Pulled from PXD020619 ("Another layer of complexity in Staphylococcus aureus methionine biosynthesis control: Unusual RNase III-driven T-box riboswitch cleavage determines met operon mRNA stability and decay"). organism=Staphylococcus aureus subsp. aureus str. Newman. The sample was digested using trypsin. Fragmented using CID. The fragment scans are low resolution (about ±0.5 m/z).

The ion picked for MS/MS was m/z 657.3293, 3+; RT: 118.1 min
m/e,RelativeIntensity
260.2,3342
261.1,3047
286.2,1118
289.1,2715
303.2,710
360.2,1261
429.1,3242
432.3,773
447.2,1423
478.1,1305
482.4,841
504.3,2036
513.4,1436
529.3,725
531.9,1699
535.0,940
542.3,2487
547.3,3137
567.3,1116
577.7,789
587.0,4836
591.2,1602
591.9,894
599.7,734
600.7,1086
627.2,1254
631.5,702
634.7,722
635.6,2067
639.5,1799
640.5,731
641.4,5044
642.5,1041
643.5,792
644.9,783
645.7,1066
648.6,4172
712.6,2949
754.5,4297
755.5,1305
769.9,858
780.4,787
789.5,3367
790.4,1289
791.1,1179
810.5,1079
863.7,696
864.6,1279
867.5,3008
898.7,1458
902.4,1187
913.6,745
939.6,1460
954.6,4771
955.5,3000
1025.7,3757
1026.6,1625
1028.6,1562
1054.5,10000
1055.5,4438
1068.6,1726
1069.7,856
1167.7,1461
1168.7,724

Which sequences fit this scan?
* GDDPKVVDEILELDEQR: 0.99

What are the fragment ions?
y2 +QR	303.2
y3 +E	432.3
y4 +D	547.3
y6 +EL	789.5
y7 +L	902.4
b5	513.4
b10	1068.6
b10++	535.0
b11++ +L	591.2
b13++ +EL	712.6
b14++ +D	769.9
b16++ +EQ	898.7
y2-NH3	286.2
y4-H2O	529.3
a3	260.2
y6 iso1	790.4
b10 iso1	1069.7

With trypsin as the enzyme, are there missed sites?
1; cleavage was missed after K5.

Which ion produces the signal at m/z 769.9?
m/z 769.9 is labelled b14++, which refers to the first 14 residues (GDDPKVVDEILELD), charge 2+.

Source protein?
Serine--tRNA ligase (serS, A6QD48), residues 22 to 38.

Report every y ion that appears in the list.
y2, y3, y4, y6 and y7.